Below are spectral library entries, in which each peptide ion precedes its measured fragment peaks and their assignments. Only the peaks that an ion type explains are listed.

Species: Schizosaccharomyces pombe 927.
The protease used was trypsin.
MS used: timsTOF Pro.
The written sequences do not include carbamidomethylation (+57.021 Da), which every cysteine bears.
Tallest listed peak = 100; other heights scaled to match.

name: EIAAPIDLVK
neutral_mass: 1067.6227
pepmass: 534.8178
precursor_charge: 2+
mz: [215.138, 296.157, 314.176, 326.170, 328.186, 342.202, 359.267, 397.208, 474.294, 587.378, 684.429, 755.475, 826.504]
h: [14, 5, 3, 47, 3, 2, 3, 4, 23, 3, 100, 4, 45]
ann: ["a2", "b3-H2O", "b3", "internal PID", "internal DLV", "internal IDL", "y3", "internal APID", "y4", "y5", "y6", "y7", "y8"]
Estimated confidence: high

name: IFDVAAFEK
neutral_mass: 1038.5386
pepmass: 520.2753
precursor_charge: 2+
mz: [258.143, 261.158, 276.157, 357.176, 362.171, 376.192, 405.209, 423.225, 476.250, 494.263, 547.290, 565.298, 664.371, 779.396, 908.441, 926.463]
h: [12, 5, 6, 24, 9, 14, 3, 20, 20, 36, 3, 38, 38, 100, 8, 85]
ann: ["y2-H2O", "b2", "y2", "internal DVAA", "internal FDV", "b3", "y3-H2O", "y3", "y4-H2O", "y4", "y5-H2O", "y5", "y6", "y7", "y8-H2O", "y8"]
Estimated confidence: high

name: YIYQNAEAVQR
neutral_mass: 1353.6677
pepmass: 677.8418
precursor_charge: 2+
mz: [249.159, 458.233, 473.287, 568.284, 602.322, 673.365, 770.379, 787.407, 897.457, 898.440, 915.464, 1061.495, 1078.529]
h: [18, 15, 51, 7, 52, 37, 34, 100, 14, 30, 95, 26, 85]
ann: ["a2", "y8++", "y4", "b4", "y5", "y6", "y7-NH3", "y7", "y8-H2O", "y8-NH3", "y8", "y9-NH3", "y9"]
Estimated confidence: high

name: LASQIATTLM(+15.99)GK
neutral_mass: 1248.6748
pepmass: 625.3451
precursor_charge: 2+
mz: [382.206, 464.257, 501.301, 565.301, 584.333, 602.350, 666.347, 673.388, 719.376, 737.389, 833.458, 850.473, 1001.557, 1065.559]
h: [27, 15, 13, 27, 11, 16, 53, 81, 16, 100, 10, 83, 10, 13]
ann: ["b4-H2O", "y4", "y5-CH4SO", "y5", "b6", "y6-CH4SO", "y6", "y7-CH4SO", "y7-H2O", "y7", "y8-NH3", "y8", "y10-CH4SO", "y10"]
Estimated confidence: high